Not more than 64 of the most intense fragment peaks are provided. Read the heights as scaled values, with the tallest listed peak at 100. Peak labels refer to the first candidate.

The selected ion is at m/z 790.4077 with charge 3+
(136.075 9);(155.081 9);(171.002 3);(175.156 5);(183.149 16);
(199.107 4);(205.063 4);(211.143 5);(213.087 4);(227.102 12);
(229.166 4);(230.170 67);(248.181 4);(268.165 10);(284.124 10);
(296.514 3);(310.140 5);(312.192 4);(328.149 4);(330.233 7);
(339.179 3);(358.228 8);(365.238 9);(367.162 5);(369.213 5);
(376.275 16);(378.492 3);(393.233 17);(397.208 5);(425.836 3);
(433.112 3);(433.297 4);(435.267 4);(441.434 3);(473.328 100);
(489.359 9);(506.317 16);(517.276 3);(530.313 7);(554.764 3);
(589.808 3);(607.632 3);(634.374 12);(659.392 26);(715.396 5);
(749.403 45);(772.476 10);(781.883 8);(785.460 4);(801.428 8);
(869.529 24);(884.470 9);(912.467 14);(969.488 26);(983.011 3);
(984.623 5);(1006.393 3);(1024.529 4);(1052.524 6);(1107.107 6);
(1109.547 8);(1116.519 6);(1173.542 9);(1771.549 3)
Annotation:
376.275	y1 +K[+229.1629]
473.328	y2 +P
659.392	y4 +GE
772.476	y5 +L
869.529	y6 +P
435.267	y6(2+)
393.233	b1 +[+229.1629]-Y
506.317	b2 +L
634.374	b3 +Q
749.403	b4 +D
912.467	b5 +Y
969.488	b6 +G
1116.519	b7 +M[+15.9949]
1173.542	b8 +G
1052.524	b7-64
1109.547	b8-64
365.238	a1
884.470	a5
155.081	int GP
183.149	int PL-28
199.107	int TP
205.063	int GM[+15.9949]
211.143	int PL
227.102	int PE
268.165	int PLG
284.124	int GPE
310.140	int PET-18
312.192	int TPL
328.149	int PET
369.213	int TPLG
397.208	int PLGE
136.075	imm Y
230.170	tag ion
Leading candidate: [+229.1629]-YLQDYGM[+15.9949]GPETPLGEPK[+229.1629] - firm, 99%

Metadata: Protease for the digest: trypsin. The instrument in this experiment was Orbitrap Fusion Lumos.